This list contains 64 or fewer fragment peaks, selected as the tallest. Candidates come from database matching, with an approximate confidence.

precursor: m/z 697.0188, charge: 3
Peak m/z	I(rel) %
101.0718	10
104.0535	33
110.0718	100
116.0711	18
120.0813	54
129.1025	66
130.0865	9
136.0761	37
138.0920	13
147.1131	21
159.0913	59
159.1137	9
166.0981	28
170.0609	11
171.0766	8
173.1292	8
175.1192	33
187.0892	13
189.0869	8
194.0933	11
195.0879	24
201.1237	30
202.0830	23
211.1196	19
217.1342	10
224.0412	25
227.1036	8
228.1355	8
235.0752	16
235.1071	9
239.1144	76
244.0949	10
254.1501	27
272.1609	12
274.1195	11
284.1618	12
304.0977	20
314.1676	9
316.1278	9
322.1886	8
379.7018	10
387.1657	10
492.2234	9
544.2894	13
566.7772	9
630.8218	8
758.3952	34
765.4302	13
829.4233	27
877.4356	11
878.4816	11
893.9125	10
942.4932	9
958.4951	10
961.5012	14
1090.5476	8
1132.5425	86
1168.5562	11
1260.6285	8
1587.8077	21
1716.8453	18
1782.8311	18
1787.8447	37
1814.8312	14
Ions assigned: -
Proposed peptide: unassigned

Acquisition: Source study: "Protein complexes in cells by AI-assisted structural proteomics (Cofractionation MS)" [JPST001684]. The sample is from Bacillus subtilis subsp. subtilis str. 168. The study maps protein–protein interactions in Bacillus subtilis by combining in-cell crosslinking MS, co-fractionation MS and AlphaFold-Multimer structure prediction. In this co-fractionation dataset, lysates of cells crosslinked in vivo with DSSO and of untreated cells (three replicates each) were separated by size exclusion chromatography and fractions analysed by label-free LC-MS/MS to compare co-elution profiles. Sample conditions: strain: 168. Proteolysis was carried out with trypsin. The instrument in this experiment was Q Exactive.